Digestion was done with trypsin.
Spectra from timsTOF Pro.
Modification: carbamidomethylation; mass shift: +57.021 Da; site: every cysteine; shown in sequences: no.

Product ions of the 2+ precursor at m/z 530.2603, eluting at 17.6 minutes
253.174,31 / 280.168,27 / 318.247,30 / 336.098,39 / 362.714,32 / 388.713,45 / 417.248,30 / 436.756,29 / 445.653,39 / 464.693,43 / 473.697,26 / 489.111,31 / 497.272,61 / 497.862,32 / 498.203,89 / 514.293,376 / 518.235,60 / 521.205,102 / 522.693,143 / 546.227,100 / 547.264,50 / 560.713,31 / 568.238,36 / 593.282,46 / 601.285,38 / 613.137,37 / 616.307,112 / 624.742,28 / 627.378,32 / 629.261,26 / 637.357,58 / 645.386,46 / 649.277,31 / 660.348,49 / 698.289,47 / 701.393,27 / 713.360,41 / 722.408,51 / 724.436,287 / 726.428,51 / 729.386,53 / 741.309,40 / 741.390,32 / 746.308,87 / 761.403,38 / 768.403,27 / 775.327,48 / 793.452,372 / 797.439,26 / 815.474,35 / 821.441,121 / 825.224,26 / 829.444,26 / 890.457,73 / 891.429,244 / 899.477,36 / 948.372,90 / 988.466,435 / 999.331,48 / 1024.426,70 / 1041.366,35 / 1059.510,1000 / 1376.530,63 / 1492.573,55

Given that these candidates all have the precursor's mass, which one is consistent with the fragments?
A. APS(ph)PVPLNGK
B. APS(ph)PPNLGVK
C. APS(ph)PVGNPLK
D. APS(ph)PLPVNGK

Candidate D. Matched b and y ions per candidate: 6 for A, 5 for B, 5 for C and 8 for D.

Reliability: 0.99
Annotation:
- 336.098: b3
- 362.714: y7++
- 417.248: y4
- 497.272: y5-NH3
- 514.293: y5
- 518.235: a5
- 546.227: b5
- 627.378: y6
- 724.436: y7
- 793.452: y8-H3PO4
- 891.429: y8
- 988.466: y9
- 1059.510: p